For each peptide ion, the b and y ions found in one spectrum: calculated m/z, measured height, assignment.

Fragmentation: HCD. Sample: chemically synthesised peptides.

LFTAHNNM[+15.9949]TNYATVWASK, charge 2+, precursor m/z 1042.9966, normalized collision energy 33
147.1128 ... 488 = y1
234.1448 ... 961 = y2
305.1819 ... 740 = y3
362.2074 ... 267 = b3
491.2613 ... 1000 = y4
662.2930 ... 366 = b11++
684.3464 ... 336 = b6
691.3774 ... 246 = y6
762.4145 ... 277 = y7
925.4778 ... 239 = y8

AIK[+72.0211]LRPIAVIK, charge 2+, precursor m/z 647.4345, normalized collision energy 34
147.1128 ... 521 = y1
185.1284 ... 59 = b2
260.1969 ... 436 = y2
327.7185 ... 21 = b5++
359.2653 ... 51 = y3
376.2449 ... 39 = b6++
385.2445 ... 96 = b3
430.3024 ... 44 = y4
432.7869 ... 72 = b7++
468.3055 ... 242 = b8++
498.3286 ... 21 = b4
517.8397 ... 66 = b9++
555.3739 ... 37 = y9++
611.9159 ... 23 = y10++
640.4392 ... 33 = y6
654.4297 ... 119 = b5
751.4825 ... 77 = b6
796.5403 ... 32 = y7
864.5665 ... 76 = b7
909.6244 ... 87 = y8
935.6036 ... 590 = b8
1034.6721 ... 1000 = b9
1109.7405 ... 142 = y9
1147.7561 ... 366 = b10

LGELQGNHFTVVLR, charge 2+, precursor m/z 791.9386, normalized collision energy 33
171.1128 ... 261 = b2
175.1190 ... 646 = y1
288.2030 ... 176 = y2
300.1554 ... 857 = b3
387.2714 ... 175 = y3
413.2395 ... 174 = b4
436.2610 ... 58 = y7++
486.3398 ... 129 = y4
521.7933 ... 94 = y9++
541.2980 ... 34 = b5
585.8226 ... 70 = y10++
587.3875 ... 310 = y5
642.3646 ... 242 = y11++
706.8859 ... 88 = y12++
734.4559 ... 491 = y6
735.3966 ... 109 = y13++
849.4213 ... 82 = b8
871.5148 ... 358 = y7
985.5578 ... 152 = y8
996.4897 ... 60 = b9
1042.5792 ... 1000 = y9
1097.5375 ... 42 = b10
1170.6378 ... 583 = y10
1196.6058 ... 40 = b11
1283.7219 ... 84 = y11
1295.6743 ... 71 = b12
1408.7583 ... 31 = b13

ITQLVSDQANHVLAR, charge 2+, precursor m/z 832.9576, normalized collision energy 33
175.1190 ... 107 = y1
215.1390 ... 56 = b2
246.1561 ... 70 = y2
343.1976 ... 370 = b3
359.2401 ... 110 = y3
456.2816 ... 151 = b4
458.3085 ... 63 = y4
555.3501 ... 44 = b5
555.7861 ... 62 = y10++
595.3674 ... 88 = y5
605.3204 ... 60 = y11++
642.3821 ... 15 = b6
661.8624 ... 39 = y12++
709.4104 ... 82 = y6
725.8917 ... 55 = y13++
776.4155 ... 98 = y14++
780.4475 ... 124 = y7
908.5061 ... 224 = y8
1023.5330 ... 221 = y9
1110.5651 ... 1000 = y10
1207.6066 ... 34 = b11
1209.6334 ... 592 = y11
1306.6750 ... 41 = b12
1322.7175 ... 242 = y12
1419.7590 ... 19 = b13
1450.7761 ... 56 = y13

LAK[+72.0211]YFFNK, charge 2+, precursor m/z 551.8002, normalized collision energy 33
147.1128 ... 396 = y1
185.1284 ... 378 = b2
261.1557 ... 739 = y2
348.1918 ... 26 = b5++
385.2445 ... 708 = b3
408.2242 ... 684 = y3
459.7396 ... 174 = y6++
495.2582 ... 48 = y7++
548.3079 ... 35 = b4
555.2925 ... 733 = y4
695.3763 ... 38 = b5
718.3559 ... 1000 = y5
842.4447 ... 281 = b6
918.4720 ... 864 = y6
989.5091 ... 829 = y7

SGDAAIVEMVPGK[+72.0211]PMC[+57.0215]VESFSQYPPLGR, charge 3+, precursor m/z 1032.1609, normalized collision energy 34
145.0608 ... 54 = b2
175.1190 ... 551 = y1
260.0877 ... 269 = b3
331.1248 ... 213 = b4
402.1619 ... 319 = b5
442.2773 ... 89 = y4
515.2460 ... 67 = b6
539.3300 ... 477 = y5
702.3933 ... 1000 = y6
1061.5084 ... 964 = y18++

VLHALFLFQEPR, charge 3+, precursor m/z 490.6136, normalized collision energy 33
136.5895 ... 23 = y2++
175.1190 ... 305 = y1
272.1717 ... 1000 = y2
338.6743 ... 29 = y5++
350.2187 ... 179 = b3
401.2143 ... 245 = y3
421.2558 ... 313 = b4
529.2729 ... 877 = y4
534.3398 ... 346 = b5
676.3413 ... 717 = y5
681.4083 ... 493 = b6
789.4254 ... 124 = y6
794.4923 ... 254 = b7

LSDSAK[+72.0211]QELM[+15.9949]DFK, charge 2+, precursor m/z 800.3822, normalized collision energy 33
147.1128 ... 79 = y1
201.1234 ... 8 = b2
294.1812 ... 306 = y2
409.2082 ... 66 = y3
802.3941 ... 1000 = b7

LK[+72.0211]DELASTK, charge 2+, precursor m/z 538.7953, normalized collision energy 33
147.1128 ... 173 = y1
248.1605 ... 104 = y2
314.2074 ... 174 = b2
335.1925 ... 222 = y3
406.2296 ... 166 = y4
429.2344 ... 68 = b3
482.2533 ... 114 = y8++
519.3137 ... 121 = y5
558.2770 ... 63 = b4
648.3563 ... 159 = y6
671.3610 ... 17 = b5
742.3981 ... 7 = b6
763.3832 ... 1000 = y7
829.4302 ... 5 = b7
963.4993 ... 473 = y8

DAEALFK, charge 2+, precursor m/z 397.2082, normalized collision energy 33
147.1128 ... 525 = y1
187.0713 ... 444 = b2
294.1812 ... 1000 = y2
316.1139 ... 97 = b3
387.1510 ... 31 = b4
407.2653 ... 224 = y3
478.3024 ... 451 = y4
607.3450 ... 396 = y5
678.3821 ... 53 = y6

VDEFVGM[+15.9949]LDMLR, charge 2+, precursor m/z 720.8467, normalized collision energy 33
175.1190 ... 420 = y1
215.1026 ... 684 = b2
288.2030 ... 153 = y2
344.1452 ... 758 = b3
419.2435 ... 333 = y3
475.7435 ... 27 = y8++
491.2137 ... 225 = b4
534.2704 ... 184 = y4
647.3035 ... 27 = b6
647.3545 ... 235 = y5
794.3899 ... 84 = y6
851.4114 ... 1000 = y7
950.4798 ... 461 = y8
1097.5482 ... 140 = y9
1226.5908 ... 40 = y10
1341.6177 ... 54 = y11

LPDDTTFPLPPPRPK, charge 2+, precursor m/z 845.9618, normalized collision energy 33
147.1128 ... 86 = y1
211.1441 ... 71 = b2
244.1656 ... 25 = y2
326.1711 ... 32 = b3
441.1980 ... 51 = b4
497.3195 ... 42 = y4
542.2457 ... 33 = b5
575.3426 ... 42 = y10++
594.3722 ... 142 = y5
643.2933 ... 45 = b6
691.4250 ... 706 = y6
789.4197 ... 66 = y14++
790.3618 ... 35 = b7
804.5090 ... 38 = y7
887.4146 ... 22 = b8
901.5618 ... 1000 = y8
1000.4986 ... 28 = b9
1048.6302 ... 214 = y9
1149.6779 ... 130 = y10
1250.7256 ... 67 = y11
1365.7526 ... 51 = y12
1480.7794 ... 79 = y13